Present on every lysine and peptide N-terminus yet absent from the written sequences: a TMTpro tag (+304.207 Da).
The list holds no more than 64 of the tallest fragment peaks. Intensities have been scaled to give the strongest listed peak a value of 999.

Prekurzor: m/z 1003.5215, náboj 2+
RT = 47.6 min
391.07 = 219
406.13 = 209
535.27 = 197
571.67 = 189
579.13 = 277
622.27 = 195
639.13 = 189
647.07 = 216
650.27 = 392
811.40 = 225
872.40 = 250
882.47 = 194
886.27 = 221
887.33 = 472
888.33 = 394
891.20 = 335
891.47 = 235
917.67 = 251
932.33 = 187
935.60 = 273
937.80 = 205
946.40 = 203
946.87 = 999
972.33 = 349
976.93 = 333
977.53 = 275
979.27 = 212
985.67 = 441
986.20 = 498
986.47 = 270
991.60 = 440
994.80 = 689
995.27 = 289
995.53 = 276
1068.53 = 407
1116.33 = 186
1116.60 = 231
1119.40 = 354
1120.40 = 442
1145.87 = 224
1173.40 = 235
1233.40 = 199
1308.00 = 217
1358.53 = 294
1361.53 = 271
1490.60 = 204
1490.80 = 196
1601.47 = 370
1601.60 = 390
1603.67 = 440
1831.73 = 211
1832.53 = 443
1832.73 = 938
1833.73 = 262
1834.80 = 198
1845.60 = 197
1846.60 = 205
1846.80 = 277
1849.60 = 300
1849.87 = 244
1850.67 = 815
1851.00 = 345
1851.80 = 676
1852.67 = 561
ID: no confident match

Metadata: Sample species: Homo sapiens. Conditions of this sample: material: pluripotent stem cell chromatin; extract: anti-PCGF3+5 chromatin immunoprecipitation (RIME). Digestion of the proteins employed trypsin. MS instrument: Orbitrap Fusion Lumos | fragmentation: CID. The fragment scans are low resolution (about ±0.5 m/z).